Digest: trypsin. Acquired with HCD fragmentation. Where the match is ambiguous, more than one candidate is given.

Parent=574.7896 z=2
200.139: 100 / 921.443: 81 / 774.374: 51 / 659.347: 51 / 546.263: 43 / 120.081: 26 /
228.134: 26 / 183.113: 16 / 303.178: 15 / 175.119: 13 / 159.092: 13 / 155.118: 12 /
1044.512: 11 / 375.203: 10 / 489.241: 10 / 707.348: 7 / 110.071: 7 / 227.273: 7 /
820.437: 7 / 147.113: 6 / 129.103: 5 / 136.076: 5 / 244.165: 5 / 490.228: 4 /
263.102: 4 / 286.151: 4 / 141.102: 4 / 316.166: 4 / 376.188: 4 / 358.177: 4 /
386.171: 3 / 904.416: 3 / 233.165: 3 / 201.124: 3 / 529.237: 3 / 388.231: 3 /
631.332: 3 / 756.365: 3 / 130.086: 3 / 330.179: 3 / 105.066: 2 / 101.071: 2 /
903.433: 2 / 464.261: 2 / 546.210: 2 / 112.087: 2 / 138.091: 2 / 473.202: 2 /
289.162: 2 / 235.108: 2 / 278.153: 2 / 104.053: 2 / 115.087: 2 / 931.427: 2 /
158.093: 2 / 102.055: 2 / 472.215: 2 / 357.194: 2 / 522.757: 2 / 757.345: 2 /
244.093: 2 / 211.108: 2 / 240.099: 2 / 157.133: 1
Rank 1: NLFDLGGEQR
Reliability: 99%
Alternative assignments: -
Modifications: none; Formula: C49H77N15O17; Calculated monoisotopic mass: 1147.5622 Da; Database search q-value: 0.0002; Order taken from the database: N1-L2, G7-E8
Marked peaks: 101.071 [Q immonium], 102.055 [E immonium], 112.087 [R-NH3 immonium], 120.081 [F immonium], 158.093 [y1-NH3], 175.119 [y1], 200.139 [a2], 211.108 [b2-NH3], 228.134 [b2], 235.108 [int FD-CO], 244.093 [int GGE], 263.102 [int FD], 286.151 [y2-NH3], 303.178 [y2], 330.179 [y6^2+], 357.194 [b3-H2O], 358.177 [b3-NH3], 375.203 [b3], 376.188 [int LFD], 472.215 [b4-H2O], 473.202 [b4-NH3], 489.241 [y4], 490.228 [b4], 529.237 [y5-NH3], 546.263 [y5], 659.347 [y6], 756.365 [y7-H2O], 757.345 [y7-NH3], 774.374 [y7], 903.433 [y8-H2O], 904.416 [y8-NH3], 921.443 [y8]